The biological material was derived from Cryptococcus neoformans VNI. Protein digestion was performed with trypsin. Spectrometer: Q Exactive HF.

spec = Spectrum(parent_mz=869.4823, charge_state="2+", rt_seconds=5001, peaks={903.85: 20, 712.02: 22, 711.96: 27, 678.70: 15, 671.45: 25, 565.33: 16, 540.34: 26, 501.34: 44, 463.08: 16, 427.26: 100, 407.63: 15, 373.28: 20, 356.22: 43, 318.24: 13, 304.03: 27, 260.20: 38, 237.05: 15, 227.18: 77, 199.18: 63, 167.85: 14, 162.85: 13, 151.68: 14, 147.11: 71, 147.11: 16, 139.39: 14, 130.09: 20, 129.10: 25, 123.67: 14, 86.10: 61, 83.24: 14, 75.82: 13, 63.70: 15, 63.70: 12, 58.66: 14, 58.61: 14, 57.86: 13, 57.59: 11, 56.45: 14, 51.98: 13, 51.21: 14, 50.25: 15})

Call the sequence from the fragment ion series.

Precursor m/z 869.4823 at 2+ works out to 1736.950 Da neutral mass.

Here is the y series, read from the C-terminus and starting from water plus a proton (19.018):
y1 147.11: +128.09 = K
y2 260.20: +113.09 = L/I
y3 373.28: +113.08 = L/I
y4 501.34: +128.06 = Q
y6 671.45: +170.11 = a gap, perhaps A + V, or G + L/I
From the final y ion to the full peptide (MH+): 1066.51 = a stretch that the mass alone does not identify

Series: b; read from: N-terminus; start: a proton (1.007):
b2 227.18: +226.17 = tentatively L/I + L/I
b3 356.22: +129.04 = E
b4 427.26: +71.04 = A
b5 540.34: +113.08 = L/I

Across the two ladders, b 540.34 to the complement of y 671.45: 527.17 = a stretch that the mass alone does not identify

Sequence with mass gaps: <226.17>EAL<527.17><170.11>QLLK. L stands for leucine or isoleucine, which have the same mass.

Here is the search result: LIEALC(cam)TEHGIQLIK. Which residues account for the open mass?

The gap of 226.17 is LI, calculated 226.168.
The gap of 527.17 is C(cam)TEH, calculated 527.180.
The gap of 170.11 is GI, calculated 170.106.
Its calculated mass is 1736.949 Da, and the precursor gives 1736.950.

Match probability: 99%
Fragment matches:
427.26,b(4)
227.18,b(2)
147.11,y(1)
199.18,a(2)
86.10,imm(L/I)
501.34,y(4)
356.22,b(3)
260.20,y(2)
540.34,b(5)
129.10,y(1)-H2O
671.45,y(6)
130.09,y(1)-NH3
373.28,y(3)